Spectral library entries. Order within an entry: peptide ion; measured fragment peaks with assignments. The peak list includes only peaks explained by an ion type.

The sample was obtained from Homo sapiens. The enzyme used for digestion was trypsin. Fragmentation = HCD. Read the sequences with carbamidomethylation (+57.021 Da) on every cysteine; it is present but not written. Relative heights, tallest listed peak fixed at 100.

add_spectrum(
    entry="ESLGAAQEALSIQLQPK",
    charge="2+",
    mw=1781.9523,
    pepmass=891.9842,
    mz=[129.066,129.102,147.113,171.113,189.087,199.072,200.103,201.087,217.082,226.155,242.150,244.166,258.109,258.146,311.172,312.155,313.189,328.163,329.146,329.183,354.215,355.197,369.179,372.226,387.190,430.232,440.216,458.227,485.309,501.268,511.255,529.262,596.338,613.369,618.857,639.310,657.319,726.455,768.355,786.362,813.483,839.387,857.403,883.475,926.570,952.474,997.606,1109.630,1126.651,1237.685,1238.681,1254.707,1325.746,1326.739,1396.770,1397.773,1453.800],
    rel_int=[7.9,9.9,8.0,4.7,3.9,18.6,22.4,9.7,17.7,14.4,19.5,100.0,20.3,9.6,13.4,32.9,4.6,7.1,23.5,16.2,22.3,29.0,48.3,24.0,3.7,14.5,60.1,19.4,28.7,8.2,44.6,17.2,12.0,29.6,4.8,13.4,14.3,21.4,21.9,12.1,62.3,10.5,9.0,8.6,45.9,7.9,49.7,11.1,55.6,16.4,20.1,40.7,44.1,58.6,10.8,13.2,10.7],
    ion=["int(GA)","y1-H2O","y1","int(LG)","a2","b2-H2O","int(AQ)","int(EA)","b2","y2-H2O","int(IQ)","y2","int(QE)","int(SLG)","int(SIQ-H2O)","b3-H2O","int(LGAA)","int(GAAQ)","int(AQE)","int(SIQ)","y3-H2O","y3-NH3","b4-H2O","y3","b4","a5","b5-H2O","b5","y4","a6","b6-H2O","b6","y5-NH3","y5","y11-H2O(2+)","b7-H2O","b7","y6","b8-H2O","b8","y7","b9-H2O","b9","prec-NH3(2+)","y8","b10-H2O","y9","y10-NH3","y10","y11-NH3","y11-NH3 13C","y11","y12","y12 13C","y13","y13 13C","y14"]
)
Certainty: firm, 99%

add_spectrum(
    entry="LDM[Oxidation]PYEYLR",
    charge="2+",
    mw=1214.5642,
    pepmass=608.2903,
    mz=[136.076,158.093,175.119,201.124,217.099,229.118,233.129,245.096,261.124,263.069,271.176,288.203,293.114,312.155,376.154,390.165,408.158,420.716,451.267,462.235,485.227,494.233,553.229,576.291,580.311,743.374,822.408,823.397,840.425,923.462,987.469,1102.487],
    rel_int=[13.9,4.2,17.4,5.0,1.0,10.9,3.5,1.5,2.4,8.1,2.2,3.8,2.3,5.6,7.8,3.9,1.1,6.5,11.4,13.0,2.2,4.6,2.9,18.6,12.1,12.5,1.5,4.6,100.0,6.2,3.8,3.0],
    ion=["immonium Y","y1-NH3","y1","a2","int(M[Oxidation]P-CO)","b2","int(PY-CO)","int(M[Oxidation]P)","int(PY)","int(DM[Oxidation])","y2-NH3","y2","int(YE)","b3-CH4SO","b3","int(PYE)","int(M[Oxidation]PY)","y6(2+)","y3","y7-CH4SO(2+)","y7-H2O(2+)","y7(2+)","int(PYEY)","prec-CH4SO(2+)","y4","y5","y6-H2O","y6-NH3","y6","y7-CH4SO","y7","y8"]
)
Certainty: firm, 99%